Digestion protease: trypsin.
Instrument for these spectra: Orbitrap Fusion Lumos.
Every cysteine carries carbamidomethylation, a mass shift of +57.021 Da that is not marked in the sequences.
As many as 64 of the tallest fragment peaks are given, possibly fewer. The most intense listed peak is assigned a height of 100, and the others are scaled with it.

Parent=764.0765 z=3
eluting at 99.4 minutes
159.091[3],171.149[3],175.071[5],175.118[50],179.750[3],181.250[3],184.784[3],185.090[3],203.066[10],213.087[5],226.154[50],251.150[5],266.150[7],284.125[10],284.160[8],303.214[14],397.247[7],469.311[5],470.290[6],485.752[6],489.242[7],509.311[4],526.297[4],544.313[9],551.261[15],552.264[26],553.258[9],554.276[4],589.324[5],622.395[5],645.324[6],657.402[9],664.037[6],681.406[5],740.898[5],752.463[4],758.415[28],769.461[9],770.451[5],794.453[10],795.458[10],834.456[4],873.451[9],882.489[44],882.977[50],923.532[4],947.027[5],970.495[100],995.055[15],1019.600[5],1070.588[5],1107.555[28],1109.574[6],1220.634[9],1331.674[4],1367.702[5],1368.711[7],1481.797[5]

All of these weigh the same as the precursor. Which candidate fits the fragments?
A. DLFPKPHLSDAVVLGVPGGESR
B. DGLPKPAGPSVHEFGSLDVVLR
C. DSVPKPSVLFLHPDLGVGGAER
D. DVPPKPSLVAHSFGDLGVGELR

Which one? C, DSVPKPSVLFLHPDLGVGGAER. Matched ions (b and y): 1 for A, 1 for B, 17 for C and 2 for D.

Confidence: firm, 99%
Assignments: a2 = 175.071, y1 = 175.118, int PS = 185.090, b2 = 203.066, int PD = 213.087, int PK = 226.154, int LH = 251.150, int SVP-H2O = 266.150, b3-H2O = 284.125, int SVP = 284.160, int PSVL = 397.247, y10^2 = 485.752, y5 = 489.242, int PKPSV = 509.311, int PSVLF = 544.313, y11^2 = 554.276, int PKPSVL = 622.395, y7 = 645.324, y14^2 = 740.898, y8 = 758.415, y9 = 873.451, y17^2 = 882.489, b9 = 923.532, y10 = 970.495, y19^2 = 995.055, b10 = 1070.588, y11 = 1107.555, y12 = 1220.634, y13 = 1367.702, y13 M+1 = 1368.711